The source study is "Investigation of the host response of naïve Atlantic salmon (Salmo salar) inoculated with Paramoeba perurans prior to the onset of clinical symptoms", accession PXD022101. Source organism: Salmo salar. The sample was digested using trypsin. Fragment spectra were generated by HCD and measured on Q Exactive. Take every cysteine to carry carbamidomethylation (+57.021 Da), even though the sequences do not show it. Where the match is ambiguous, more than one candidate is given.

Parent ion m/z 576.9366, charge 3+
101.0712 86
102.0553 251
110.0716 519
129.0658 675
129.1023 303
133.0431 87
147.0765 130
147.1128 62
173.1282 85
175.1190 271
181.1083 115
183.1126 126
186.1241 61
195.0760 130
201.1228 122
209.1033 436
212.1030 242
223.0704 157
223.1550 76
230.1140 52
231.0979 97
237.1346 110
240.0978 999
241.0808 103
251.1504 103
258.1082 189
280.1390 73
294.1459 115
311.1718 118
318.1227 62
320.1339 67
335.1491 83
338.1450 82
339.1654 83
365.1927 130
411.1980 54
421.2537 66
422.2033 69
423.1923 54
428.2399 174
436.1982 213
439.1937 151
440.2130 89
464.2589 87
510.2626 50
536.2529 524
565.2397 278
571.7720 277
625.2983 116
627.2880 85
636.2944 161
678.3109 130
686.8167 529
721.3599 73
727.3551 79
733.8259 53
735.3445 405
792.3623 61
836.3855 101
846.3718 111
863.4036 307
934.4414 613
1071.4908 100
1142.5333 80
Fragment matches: [(175.1190, "y1"), (335.1491, "y2"), (436.1982, "y3"), (565.2397, "y4"), (735.3445, "y6"), (863.4036, "y7"), (934.4414, "y8"), (1071.4908, "y9"), (536.2529, "y9^2"), (1142.5333, "y10"), (571.7720, "y10^2"), (636.2944, "y11^2"), (686.8167, "y12^2"), (258.1082, "b2"), (318.1227, "y2-17"), (846.3718, "y7-17"), (627.2880, "y11-18^2"), (240.0978, "b2-18"), (241.0808, "b2-17"), (339.1654, "b3-18"), (440.2130, "b4-18"), (102.0553, "a1"), (230.1140, "a2"), (173.1282, "VT-28 internal"), (181.1083, "AH-28 internal"), (183.1126, "VT-18 internal"), (201.1228, "VT internal"), (209.1033, "AH internal"), (231.0979, "TE internal"), (280.1390, "AHA internal"), (320.1339, "EAH-18 internal"), (338.1450, "EAH internal"), (439.1937, "TEAH internal"), (101.0712, "imm. Q"), (110.0716, "imm. H"), (133.0431, "imm. C(cam)")]
Peptide candidates:
- EQVTEAHAQGLETCR (prob. 99%)
Molecular formula: C69H113N23O27S
Intensity explained: 69%
Bond coverage: 12 of 14
Species: Salmo salar
Order not shown by the fragments: E1-Q2, G10-L11